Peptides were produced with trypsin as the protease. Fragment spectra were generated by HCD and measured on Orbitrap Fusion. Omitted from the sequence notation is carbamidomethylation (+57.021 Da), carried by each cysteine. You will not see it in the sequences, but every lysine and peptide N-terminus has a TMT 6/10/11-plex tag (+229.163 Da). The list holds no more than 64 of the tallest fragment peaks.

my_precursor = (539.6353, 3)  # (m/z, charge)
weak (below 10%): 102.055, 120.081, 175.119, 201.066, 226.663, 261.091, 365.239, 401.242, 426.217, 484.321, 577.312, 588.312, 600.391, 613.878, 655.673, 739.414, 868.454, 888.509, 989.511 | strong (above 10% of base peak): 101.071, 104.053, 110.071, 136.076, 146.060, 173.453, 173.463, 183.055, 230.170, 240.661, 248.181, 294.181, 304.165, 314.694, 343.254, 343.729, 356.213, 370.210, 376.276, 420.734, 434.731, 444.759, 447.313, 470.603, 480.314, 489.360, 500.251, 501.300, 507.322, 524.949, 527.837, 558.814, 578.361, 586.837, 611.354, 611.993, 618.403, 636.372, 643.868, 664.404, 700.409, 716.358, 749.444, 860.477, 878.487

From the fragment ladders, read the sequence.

Precursor neutral mass is 1615.884 Da (m/z 539.6353, charge state 3+).

y series, C-terminal end first, starting from the mass of water plus a proton (19.018):
y1 376.276: +357.258 = K(+229.16)
y2 489.360: +113.084 = L/I
y3 618.403: +129.043 = E
y4 749.444: +131.041 = M
y5 878.487: +129.043 = E
Step from the last y ion to MH+: 738.40 = an unassigned stretch

b-ion series, N-terminus onward, starting at 1.007 (a proton):
b1 343.254: +342.247 = L/I with the terminal +229.16
b2 480.314: +137.060 = H
b3 611.354: +131.040 = M
b4 739.414: +128.060 = Q
b5 868.454: +129.040 = E

The peptide IHMQEMELK is the match, with a theoretical mass of 1615.883 Da. The ladders do not distinguish L from I.

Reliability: near certain
Peak labels:
ion	m/z
y1	376.276
b2	480.314
y2	489.360
b5(2+)	434.731
y3	618.403
b4(2+)	370.210
b3	611.354
y4	749.444
tag ion	230.170
immonium H	110.071
y5	878.487
immonium M	104.053
b1	343.254
b2(2+)	240.661
immonium Q	101.071
y5-H2O	860.477
b6(2+)	500.251
b5-NH3(2+)	426.217
b5	868.454
immonium E	102.055
EM internal	261.091
y6-NH3	989.511
y3-H2O	600.391
b4	739.414